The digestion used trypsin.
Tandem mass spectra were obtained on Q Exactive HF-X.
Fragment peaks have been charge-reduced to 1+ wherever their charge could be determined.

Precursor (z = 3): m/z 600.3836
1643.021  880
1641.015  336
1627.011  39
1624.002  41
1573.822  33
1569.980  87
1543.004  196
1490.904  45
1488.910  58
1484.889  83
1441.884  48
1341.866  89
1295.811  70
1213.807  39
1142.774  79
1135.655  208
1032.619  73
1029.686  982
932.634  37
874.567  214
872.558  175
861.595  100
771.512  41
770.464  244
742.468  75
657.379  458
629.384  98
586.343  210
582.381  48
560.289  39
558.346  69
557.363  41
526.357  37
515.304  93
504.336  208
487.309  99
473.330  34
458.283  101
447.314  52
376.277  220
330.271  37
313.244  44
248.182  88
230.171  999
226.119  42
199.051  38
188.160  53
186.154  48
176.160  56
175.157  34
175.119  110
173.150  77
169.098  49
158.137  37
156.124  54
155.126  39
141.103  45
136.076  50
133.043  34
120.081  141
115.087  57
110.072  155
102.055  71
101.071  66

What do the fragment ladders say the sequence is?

The neutral mass of the precursor (m/z 600.3836, 3+) is 1798.129 Da.

Beginning at water plus a proton (19.018), read the y ions from the C-terminus:
y1 376.277: +357.259 = K(+229.16)
y2 447.314: +71.037 = A
y3 504.336: +57.022 = G
y4 861.595: +357.259 = K(+229.16)
y5 932.634: +71.039 = A
y6 1029.686: +97.052 = P
y7 1142.774: +113.088 = L/I
y8 1213.807: +71.033 = A
y? 1341.866: +128.059 = a gap, perhaps Q, or A + G
Gap between the last y ion and the whole peptide (MH+): 457.27 = a gap, perhaps D + L/I, or E + V, or M + P, after taking off the terminal +229.16

b ladder, read from the N-terminal end, beginning with a proton (1.007):
b? 458.283: +457.276 = a gap, perhaps D + L/I, or E + V, or M + P, after taking off the terminal +229.16
b? 515.304: +57.021 = G
b? 586.343: +71.039 = A
b? 657.379: +71.036 = A
b? 770.464: +113.085 = L/I
b? 1295.811: +525.347 = a gap that this step does not resolve
Last b ion to MH+ minus water: 485.31 = a gap, perhaps K(+229.16) + Q

Reading, N- to C-terminus: (457.276 Da)GAALPAK[TMT6plex]GAK[TMT6plex] (unresolved stretches are given as masses). L is written for L/I.

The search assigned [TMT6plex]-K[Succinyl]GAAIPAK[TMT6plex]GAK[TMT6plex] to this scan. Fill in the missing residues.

Gap 457.276 -> [TMT6plex]-K[Succinyl] (457.274)
The whole peptide comes to 1798.129 Da, against 1798.129 measured.

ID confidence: strong, 90%
Annotation: cleaved tag 230.171; y1 376.277; y2 447.314; b1 458.283; a2 487.309; y3 504.336; b2 515.304; int(PAK[TMT6plex]) 526.357; int(AK[TMT6plex]GA) 557.363; a3 558.346; b3 586.343; a4 629.384; b4 657.379; a5 742.468; b5 770.464; y4 861.595; y5 932.634; y6 1029.686; y7 1142.774; y8 1213.807; b8 1295.811; y10 1341.866